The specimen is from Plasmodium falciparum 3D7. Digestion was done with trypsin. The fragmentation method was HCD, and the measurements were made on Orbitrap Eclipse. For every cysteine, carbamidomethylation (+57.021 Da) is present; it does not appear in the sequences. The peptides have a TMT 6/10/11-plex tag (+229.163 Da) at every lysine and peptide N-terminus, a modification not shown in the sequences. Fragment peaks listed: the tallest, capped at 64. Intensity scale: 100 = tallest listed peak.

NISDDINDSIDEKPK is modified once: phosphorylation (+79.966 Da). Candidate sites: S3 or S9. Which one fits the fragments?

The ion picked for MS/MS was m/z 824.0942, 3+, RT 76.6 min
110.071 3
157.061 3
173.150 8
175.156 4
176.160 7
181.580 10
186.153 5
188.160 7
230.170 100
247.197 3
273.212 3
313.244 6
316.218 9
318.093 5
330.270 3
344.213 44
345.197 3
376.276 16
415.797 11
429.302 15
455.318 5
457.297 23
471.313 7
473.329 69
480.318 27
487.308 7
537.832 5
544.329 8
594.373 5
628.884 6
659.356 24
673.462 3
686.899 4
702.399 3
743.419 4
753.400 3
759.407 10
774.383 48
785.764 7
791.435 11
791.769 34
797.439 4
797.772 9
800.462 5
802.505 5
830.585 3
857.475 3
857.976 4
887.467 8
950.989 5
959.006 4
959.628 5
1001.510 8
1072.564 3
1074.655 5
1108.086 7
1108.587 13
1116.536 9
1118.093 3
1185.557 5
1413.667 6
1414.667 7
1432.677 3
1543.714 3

ion(s): b4 at 659.356, b5 at 774.383 and b8 at 1116.536 | fits: S9 | does not fit: S3. S9 carries the modification: NISDDINDS[Phospho]IDEKPK.

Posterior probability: 99%
Peak labels: 376.276 [y1], 473.329 [y2], 830.585 [y3], 415.797 [y3 2+], 959.628 [y4], 480.318 [y4 2+], 1074.655 [y5], 537.832 [y5 2+], 594.373 [y6 2+], 344.213 [b1], 457.297 [b2], 544.329 [b3], 659.356 [b4], 774.383 [b5], 887.467 [b6], 1001.510 [b7], 1116.536 [b8], 455.318 [y2-H2O], 471.313 [y4-H2O 2+], 628.884 [y7-H3PO4 2+], 743.419 [y9-H3PO4 2+], 857.475 [y11-H3PO4 2+], 1185.557 [b9-H3PO4], 1413.667 [b11-H3PO4], 316.218 [a1], 429.302 [a2], 791.435 [parent-H3PO4 3+], 318.093 [internal-SDD], 487.308 [internal-EK], 230.170 [cleaved tag], 857.976 [y11-H3PO4 2+ isotope], 1414.667 [b11-H3PO4 isotope]